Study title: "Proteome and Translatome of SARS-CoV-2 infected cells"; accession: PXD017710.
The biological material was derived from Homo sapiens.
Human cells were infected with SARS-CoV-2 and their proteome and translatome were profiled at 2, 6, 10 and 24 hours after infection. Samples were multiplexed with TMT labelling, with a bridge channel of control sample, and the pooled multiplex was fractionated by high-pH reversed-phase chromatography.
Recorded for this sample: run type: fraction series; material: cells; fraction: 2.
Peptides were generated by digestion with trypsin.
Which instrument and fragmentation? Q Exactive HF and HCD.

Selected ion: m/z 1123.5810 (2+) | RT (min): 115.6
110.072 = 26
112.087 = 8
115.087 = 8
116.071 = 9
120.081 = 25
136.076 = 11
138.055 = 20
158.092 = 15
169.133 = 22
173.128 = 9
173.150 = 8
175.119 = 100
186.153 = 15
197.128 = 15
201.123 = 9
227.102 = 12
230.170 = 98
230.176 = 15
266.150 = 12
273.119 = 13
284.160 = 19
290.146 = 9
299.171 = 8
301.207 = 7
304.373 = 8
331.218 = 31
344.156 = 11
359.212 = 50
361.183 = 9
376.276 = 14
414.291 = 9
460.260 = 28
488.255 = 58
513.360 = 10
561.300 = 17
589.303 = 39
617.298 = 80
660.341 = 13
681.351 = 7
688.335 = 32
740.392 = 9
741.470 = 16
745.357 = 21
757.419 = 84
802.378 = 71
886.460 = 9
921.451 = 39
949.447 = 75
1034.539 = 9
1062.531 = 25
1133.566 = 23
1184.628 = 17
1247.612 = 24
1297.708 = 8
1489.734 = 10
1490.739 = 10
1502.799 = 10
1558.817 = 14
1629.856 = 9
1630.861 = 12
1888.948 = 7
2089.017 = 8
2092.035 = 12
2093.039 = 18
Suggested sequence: [TMT6plex]-EEEAGGFIANLEPVSLADR, near certain
Molecular formula: C95[13C]4H157N24[15N]O34 | Explained intensity: 84% | Bonds covered: 16 of 18 | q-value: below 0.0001
Assigned peaks: immonium R-NH3 112.087 | immonium F 120.081 | y1-NH3 158.092 | internal PV-CO 169.133 | internal SL-CO 173.128 | y1 175.119 | internal PV 197.128 | internal SL 201.123 | internal EP 227.102 | tag ion 230.170 | internal PVS-H2O 266.150 | y2-NH3 273.119 | internal PVS 284.160 | y2 290.146 | internal IAN 299.171 | a1 331.218 | y3-NH3 344.156 | b1 359.212 | y3 361.183 | a2 460.260 | b2 488.255 | y5 561.300 | a3 589.303 | b3 617.298 | a4 660.341 | b4 688.335 | y7-NH3 740.392 | b5 745.357 | y7 757.419 | b6 802.378 | y8 886.460 | a7 921.451 | b7 949.447 | a8 1034.539 | b8 1062.531 | b9 1133.566 | y11 1184.628 | b10 1247.612 | y12 1297.708 | b12 1489.734 | b12 iso1 1490.739 | y15 1558.817 | y16 1629.856 | y16 iso1 1630.861